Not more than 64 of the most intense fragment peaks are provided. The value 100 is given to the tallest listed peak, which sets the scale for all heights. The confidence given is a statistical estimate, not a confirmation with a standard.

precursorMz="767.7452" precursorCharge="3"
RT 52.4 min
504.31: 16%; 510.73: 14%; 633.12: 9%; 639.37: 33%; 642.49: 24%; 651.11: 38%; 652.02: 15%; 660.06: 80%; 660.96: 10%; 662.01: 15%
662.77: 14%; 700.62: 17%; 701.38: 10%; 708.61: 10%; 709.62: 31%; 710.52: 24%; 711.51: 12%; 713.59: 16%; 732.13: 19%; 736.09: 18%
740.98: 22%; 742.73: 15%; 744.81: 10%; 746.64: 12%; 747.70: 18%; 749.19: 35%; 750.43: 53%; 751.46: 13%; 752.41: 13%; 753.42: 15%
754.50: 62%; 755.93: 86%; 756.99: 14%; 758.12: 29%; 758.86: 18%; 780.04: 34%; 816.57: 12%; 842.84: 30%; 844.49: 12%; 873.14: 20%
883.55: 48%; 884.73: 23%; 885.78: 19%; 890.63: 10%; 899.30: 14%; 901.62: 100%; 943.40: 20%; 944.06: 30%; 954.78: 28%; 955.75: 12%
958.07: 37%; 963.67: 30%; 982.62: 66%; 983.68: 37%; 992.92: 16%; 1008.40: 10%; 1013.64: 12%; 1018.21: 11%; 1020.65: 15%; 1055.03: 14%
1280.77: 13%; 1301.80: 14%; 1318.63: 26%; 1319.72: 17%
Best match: RLPQFLQVPSNHEHIEVTR with an M+1 precursor
Assignment confidence: 0.60
Next best: RLPQFLQ(+0.98)VPSNHEHIEVTR 0.20; RLPQFLQVPSN(+0.98)HEHIEVTR 0.10
Protein: Ryanodine receptor 2 (Ryr2, E9Q401)
Peak identities (top candidate): 504.31 y4, 642.49 b5, 660.06 y11++, 700.62 b12-H2O++ or y12-H2O++, 709.62 y12++ or b12++, 754.50 y6, 842.84 b14++, 883.55 y7 or b7, 899.30 b15++, 963.67 b16++, 982.62 b8, 983.68 b8 iso1, 1020.65 y8, 1280.77 b11, 1318.63 y11, 1319.72 y11 iso1

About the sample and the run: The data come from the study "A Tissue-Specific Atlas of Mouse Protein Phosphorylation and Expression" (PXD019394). Sample: Mus musculus. Experimental condition: run type: fraction series; material: brain; extract: whole proteome, in-gel tryptic digest; fraction: 1. enzyme=trypsin. Setup: LTQ Orbitrap, CID. Low-resolution MS/MS; allow 0.5 m/z on fragment masses.